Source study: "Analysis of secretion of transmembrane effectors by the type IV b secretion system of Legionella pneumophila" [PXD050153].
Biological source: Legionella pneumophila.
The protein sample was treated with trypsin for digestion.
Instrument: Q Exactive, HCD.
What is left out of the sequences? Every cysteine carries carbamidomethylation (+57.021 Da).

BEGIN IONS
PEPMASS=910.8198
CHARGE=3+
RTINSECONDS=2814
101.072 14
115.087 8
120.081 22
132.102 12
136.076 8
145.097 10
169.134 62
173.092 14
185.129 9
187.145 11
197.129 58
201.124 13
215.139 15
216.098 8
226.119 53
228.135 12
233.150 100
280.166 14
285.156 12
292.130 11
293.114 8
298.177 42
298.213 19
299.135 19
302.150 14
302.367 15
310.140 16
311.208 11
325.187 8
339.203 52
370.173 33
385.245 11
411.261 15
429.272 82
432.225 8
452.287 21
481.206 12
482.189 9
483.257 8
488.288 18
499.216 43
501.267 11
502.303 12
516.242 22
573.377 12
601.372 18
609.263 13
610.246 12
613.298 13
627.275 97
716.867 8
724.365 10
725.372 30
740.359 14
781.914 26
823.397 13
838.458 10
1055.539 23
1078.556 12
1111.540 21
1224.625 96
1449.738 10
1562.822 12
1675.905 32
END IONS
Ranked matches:
- TASQLTSDGHLLPQIIPSNAEQPVTL | 0.90
Backbone bonds with an ion: 10 of 25 | Protein: Membrane protein insertase YidC (yidC, Q5ZR81) | Species: Legionella pneumophila | Measured neutral mass: 2729.438 Da | Order not shown by the fragments: T1-A2, S3-L5, T6-L11, P13-Q14, P17-Q22, P23-V24
Interpreted peaks: y2 at 233.150 | int(PSNAEQ) at 627.275 | b12 at 1224.625 | y4 at 429.272 | int(LPQ) at 339.203 | int(PSNAE) at 499.216 | int(IPS) at 298.177 | b4-H2O at 370.173 | b16 at 1675.905 | b14++ at 725.372 | b15++ at 781.914 | y10 at 1055.539 | b11 at 1111.540 | int(LLPQ) at 452.287 | int(PSN) at 299.135 | y2-H2O at 215.139 | y4-H2O at 411.261 | b2 at 173.092 | int(IPS-H2O) at 280.166 | Q immonium at 101.072 | b15 at 1562.822 | b21-H2O++ at 1078.556 | y1 at 132.102 | b5 at 501.267 | a2 at 145.097 | b14 at 1449.738 | b16++ at 838.458 | b5-H2O at 483.257 | int(QPV) at 325.187